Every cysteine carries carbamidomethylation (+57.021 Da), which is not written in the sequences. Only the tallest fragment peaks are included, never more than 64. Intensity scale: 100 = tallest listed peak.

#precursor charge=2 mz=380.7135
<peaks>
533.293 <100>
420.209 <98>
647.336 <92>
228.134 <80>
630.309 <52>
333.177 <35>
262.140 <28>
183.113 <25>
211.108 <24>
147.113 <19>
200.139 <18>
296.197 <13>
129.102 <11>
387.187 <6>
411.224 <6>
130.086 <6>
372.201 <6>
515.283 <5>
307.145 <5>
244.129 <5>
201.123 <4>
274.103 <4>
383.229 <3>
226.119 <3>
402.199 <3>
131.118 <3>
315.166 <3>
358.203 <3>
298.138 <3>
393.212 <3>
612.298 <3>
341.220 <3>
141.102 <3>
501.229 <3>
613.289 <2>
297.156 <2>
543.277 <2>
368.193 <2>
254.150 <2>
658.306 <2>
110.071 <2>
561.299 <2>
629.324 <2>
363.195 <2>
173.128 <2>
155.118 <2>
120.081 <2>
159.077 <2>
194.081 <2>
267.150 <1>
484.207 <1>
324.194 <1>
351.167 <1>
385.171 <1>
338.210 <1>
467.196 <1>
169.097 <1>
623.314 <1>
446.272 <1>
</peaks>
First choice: LNISADK (very strong)
Formula: C32H57N9O12
Theoretical neutral mass: 759.4127 Da
Precursor mass error: -0.3 ppm
Explained intensity: 89%
Stretches of unproven order: none
Ion assignments:
- y1 +K, 147.113
- y2 +D, 262.140
- y3 +A, 333.177
- y4 +S, 420.209
- y5 +I, 533.293
- y5^2, 267.150
- y6 +N, 647.336
- b2 +LN, 228.134
- b3 +I, 341.220
- y1-H2O, 129.102
- y1-NH3, 130.086
- y2-H2O, 244.129
- y3-H2O, 315.166
- y4-H2O, 402.199
- y5-H2O, 515.283
- y6-H2O, 629.324
- y6-NH3, 630.309
- b2-NH3, 211.108
- b3-NH3, 324.194
- b4-NH3, 411.224
- a2, 200.139
- precursor-NH3^2, 372.201
- internal-SA, 159.077
- internal-IS-CO, 173.128
- internal-IS-H2O, 183.113
- internal-IS, 201.123
- internal-SAD, 274.103
- internal-ISAD, 387.187

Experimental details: Conditions of this sample: run type: standard. Dissociation method: HCD. No biological sample was used; the peptides were synthesised.